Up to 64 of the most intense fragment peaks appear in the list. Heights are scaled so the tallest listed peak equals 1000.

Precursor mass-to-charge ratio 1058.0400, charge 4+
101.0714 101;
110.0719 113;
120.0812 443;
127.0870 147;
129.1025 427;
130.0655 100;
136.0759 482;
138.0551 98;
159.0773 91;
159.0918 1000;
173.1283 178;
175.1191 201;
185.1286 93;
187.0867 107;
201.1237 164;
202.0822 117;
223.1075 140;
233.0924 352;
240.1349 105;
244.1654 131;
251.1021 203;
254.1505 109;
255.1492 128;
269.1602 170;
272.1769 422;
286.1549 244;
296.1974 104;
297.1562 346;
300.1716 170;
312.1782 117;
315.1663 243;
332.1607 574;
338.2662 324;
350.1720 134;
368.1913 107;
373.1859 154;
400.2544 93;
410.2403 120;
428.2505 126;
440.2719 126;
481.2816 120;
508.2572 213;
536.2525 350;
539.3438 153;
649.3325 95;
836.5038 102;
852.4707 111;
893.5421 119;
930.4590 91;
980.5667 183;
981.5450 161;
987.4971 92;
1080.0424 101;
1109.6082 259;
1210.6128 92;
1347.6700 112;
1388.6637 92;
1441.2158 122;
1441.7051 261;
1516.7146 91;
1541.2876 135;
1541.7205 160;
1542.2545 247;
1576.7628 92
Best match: YSVWIGGSILASLSTFQQMWISKQEYDESGPSIVHRK at M+1 - 90%
Molecular formula: C192H291N49O57S
Precursor neutral mass: 4228.131 Da (M+1 peak)
Order not fixed by the main ion series: Y1-S2, G6-L10, S12-L13, S14-M19, W20-I21, S22-Q24, E25-D27, P31-I33, H35-K37
Labelled peaks:
101.0714 101 <immonium Q>;
110.0719 113 <immonium H>;
120.0812 443 <immonium F>;
127.0870 147 <none>;
129.1025 427 <y1-H2O>;
130.0655 100 <none>;
136.0759 482 <immonium Y>;
138.0551 98 <none>;
159.0773 91 <internal-AS>;
159.0918 1000 <immonium W>;
173.1283 178 <internal-SI-CO>;
175.1191 201 <none>;
185.1286 93 <internal-LA>;
187.0867 107 <none>;
201.1237 164 <internal-SI>;
202.0822 117 <internal-GGS>;
223.1075 140 <a2>;
233.0924 352 <b2-H2O>;
240.1349 105 <none>;
244.1654 131 <none>;
251.1021 203 <b2>;
254.1505 109 <none>;
255.1492 128 <none>;
269.1602 170 <none>;
272.1769 422 <internal-WI-CO>;
286.1549 244 <internal-VW>;
296.1974 104 <none>;
297.1562 346 <none>;
300.1716 170 <internal-WI>;
312.1782 117 <none>;
315.1663 243 <internal-IGGS>;
332.1607 574 <b3-H2O>;
338.2662 324 <none>;
350.1720 134 <b3>;
368.1913 107 <none>;
373.1859 154 <internal-SVW>;
400.2544 93 <none>;
410.2403 120 <y7-NH3++>;
428.2505 126 <none>;
440.2719 126 <y3>;
481.2816 120 <none>;
508.2572 213 <a4>;
536.2525 350 <b4>;
539.3438 153 <y4>;
649.3325 95 <b5>;
836.5038 102 <y7>;
852.4707 111 <none>;
893.5421 119 <y8>;
930.4590 91 <y16++>;
980.5667 183 <y9>;
981.5450 161 <none>;
987.4971 92 <none>;
1080.0424 101 <y18++>;
1109.6082 259 <y10>;
1210.6128 92 <none>;
1347.6700 112 <b24-H2O++>;
1388.6637 92 <y23-H2O++>;
1441.2158 122 <y24++>;
1441.7051 261 <y24++ isotope>;
1516.7146 91 <y13>;
1541.2876 135 <y26++>;
1541.7205 160 <none>;
1542.2545 247 <none>;
1576.7628 92 <y27++>

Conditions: The origin of the sample is Homo sapiens. The sample: material: peripheral blood mononuclear cells; treatment: inflammatory stimulation; extract: nuclear proteins; method: Q Exactive LC-MS/MS. The peptides result from digestion with trypsin. Precursors were fragmented using HCD.